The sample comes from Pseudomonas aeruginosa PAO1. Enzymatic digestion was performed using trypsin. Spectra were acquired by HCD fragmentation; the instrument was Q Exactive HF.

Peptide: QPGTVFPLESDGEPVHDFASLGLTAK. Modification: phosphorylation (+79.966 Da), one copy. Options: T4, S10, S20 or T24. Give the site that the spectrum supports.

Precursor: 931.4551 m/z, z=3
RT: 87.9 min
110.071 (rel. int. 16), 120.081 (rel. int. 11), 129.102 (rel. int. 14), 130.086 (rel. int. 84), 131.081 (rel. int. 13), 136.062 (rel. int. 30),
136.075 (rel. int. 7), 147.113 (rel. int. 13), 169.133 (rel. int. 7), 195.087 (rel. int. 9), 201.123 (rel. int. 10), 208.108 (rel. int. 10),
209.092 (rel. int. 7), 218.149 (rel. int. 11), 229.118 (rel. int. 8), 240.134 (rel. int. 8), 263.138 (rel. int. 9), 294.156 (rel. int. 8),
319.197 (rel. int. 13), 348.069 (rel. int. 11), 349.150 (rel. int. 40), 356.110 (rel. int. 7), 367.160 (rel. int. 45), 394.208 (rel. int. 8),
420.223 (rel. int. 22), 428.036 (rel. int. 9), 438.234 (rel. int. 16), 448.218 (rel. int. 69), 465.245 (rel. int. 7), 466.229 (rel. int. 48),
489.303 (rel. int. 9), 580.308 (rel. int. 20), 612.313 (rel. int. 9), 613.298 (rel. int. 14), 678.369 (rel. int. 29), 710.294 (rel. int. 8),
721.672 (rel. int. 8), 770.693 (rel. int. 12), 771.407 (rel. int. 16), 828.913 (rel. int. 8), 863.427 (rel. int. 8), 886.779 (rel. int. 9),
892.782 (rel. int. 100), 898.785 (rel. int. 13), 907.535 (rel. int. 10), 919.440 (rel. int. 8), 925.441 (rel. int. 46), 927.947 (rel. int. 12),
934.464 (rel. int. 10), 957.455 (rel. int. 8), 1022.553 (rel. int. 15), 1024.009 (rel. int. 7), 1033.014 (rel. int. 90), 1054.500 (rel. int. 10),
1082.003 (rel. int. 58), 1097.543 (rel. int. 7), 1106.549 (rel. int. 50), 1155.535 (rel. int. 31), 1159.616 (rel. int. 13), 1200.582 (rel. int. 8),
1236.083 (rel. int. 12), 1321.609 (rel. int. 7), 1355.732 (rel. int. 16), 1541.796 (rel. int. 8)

Fits S10, not T4: y20++ at 1082.003 and y21++ at 1155.535. The site that agrees with y11++ at 580.308, y13++ at 678.369 and y13+ at 1355.732 is S10 and not S20. With the modification on S10 there is a fit to y11++ at 580.308, y13++ at 678.369 and y13+ at 1355.732; with it on T24 there is not. The site of modification is S10; the peptide is QPGTVFPLES[Phospho]DGEPVHDFASLGLTAK.

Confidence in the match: 0.90
Matched peaks: y1+ = 147.113, y2+ = 218.149, y3+ = 319.197, y5+ = 489.303, y10+ = 1022.553, y11+ = 1159.616, y11++ = 580.308, y13+ = 1355.732, y13++ = 678.369, y15+ = 1541.796, y15++ = 771.407, y16++ = 828.913, y20++ = 1082.003, y21++ = 1155.535, y1-H2O+ = 129.102, y1-NH3+ = 130.086, y2-NH3+ = 201.123, y17-H3PO4++ = 863.427, y18-H3PO4++ = 927.947, y20-H3PO4++ = 1033.014, y21-H3PO4++ = 1106.549, b2-H2O+ = 208.108, b2-NH3+ = 209.092, b4-NH3+ = 367.160, b5-H2O+ = 465.245, b5-NH3+ = 466.229, b6-H2O+ = 612.313, b6-NH3+ = 613.298, precursor-H3PO4+++ = 898.785, precursor-H2O+++ = 925.441, imm(H) = 110.071, imm(F) = 120.081